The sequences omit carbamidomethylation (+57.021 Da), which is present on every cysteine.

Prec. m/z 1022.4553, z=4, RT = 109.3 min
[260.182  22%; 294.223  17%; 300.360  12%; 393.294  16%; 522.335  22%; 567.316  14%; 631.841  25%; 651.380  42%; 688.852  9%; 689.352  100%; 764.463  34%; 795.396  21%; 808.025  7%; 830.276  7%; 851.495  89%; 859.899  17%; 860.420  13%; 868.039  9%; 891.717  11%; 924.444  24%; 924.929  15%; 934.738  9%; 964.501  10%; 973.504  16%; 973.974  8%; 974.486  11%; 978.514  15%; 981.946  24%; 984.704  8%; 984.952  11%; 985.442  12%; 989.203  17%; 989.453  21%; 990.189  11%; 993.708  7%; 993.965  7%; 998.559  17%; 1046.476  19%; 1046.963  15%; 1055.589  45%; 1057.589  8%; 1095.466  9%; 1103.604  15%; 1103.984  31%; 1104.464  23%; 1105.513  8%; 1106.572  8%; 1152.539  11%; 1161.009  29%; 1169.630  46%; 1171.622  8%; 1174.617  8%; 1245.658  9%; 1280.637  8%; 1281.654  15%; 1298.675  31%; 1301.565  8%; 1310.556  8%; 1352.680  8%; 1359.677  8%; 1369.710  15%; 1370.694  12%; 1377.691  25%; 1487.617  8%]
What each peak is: y2 +LR[+6.0201] = 294.223, y3 +V = 393.294, y4 +E = 522.335, y5 +E = 651.380, y6 +L = 764.463, y7 +S = 851.495, y8 +F = 998.559, y9 +G = 1055.589, y10 +N = 1169.630, y11 +E = 1298.675, y12 +A = 1369.710, b2 +R[+6.0201]P = 260.182, b9(2+) = 567.316, b10(2+) +E = 631.841, b11 +D = 1377.691, b11(2+) = 689.352, b13(2+) +PD = 795.396, b15(2+) +EE = 924.444, b16(2+) +D = 981.946, b17(2+) +E = 1046.476, b18(2+) +D = 1103.984, b19(2+) +N = 1161.009, b20(3+) +T = 808.025, y11-17 = 1281.654, y12-17 = 1352.680, b10-17 = 1245.658, b11-18 = 1359.677, b18-17(2+) = 1095.466, b22-98(2+) = 1310.556
Top candidate: R[+6.0201]PWR[+6.0201]PEEAVEDPDEEDEDNTS[+79.9663]EAENGFSLEEVLR[+6.0201] (65%) / R[+6.0201]PWR[+6.0201]PEEAVEDPDEEDEDNT[+79.9663]SEAENGFSLEEVLR[+6.0201] (35%)
The doubt is over which residue is modified.
Source protein: CCAAT/enhancer-binding protein zeta (CEBPZ, Q03701) | Protein positions: 14-47

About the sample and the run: Taxonomy: Homo sapiens. SDS/TCEP lysis, SP3 digestion with Lys-C/trypsin, TiO2 then Fe-NTA phosphopeptide enrichment, high-pH C18 fractionation into 12 concatenated fractions; SILAC (light/medium/heavy) analysed on Q Exactive HF-X. Experimental condition: strain: Jurkat (CD22BBz CAR clone) co-incubated with NALM6; material: cells; time: 15 min co-incubation; extract: phosphopeptides (TiO2 and Fe-NTA enrichment); fraction: high pH fraction 11. Protease for the digest: trypsin. Instrument: Q Exactive HF-X; fragmentation: HCD.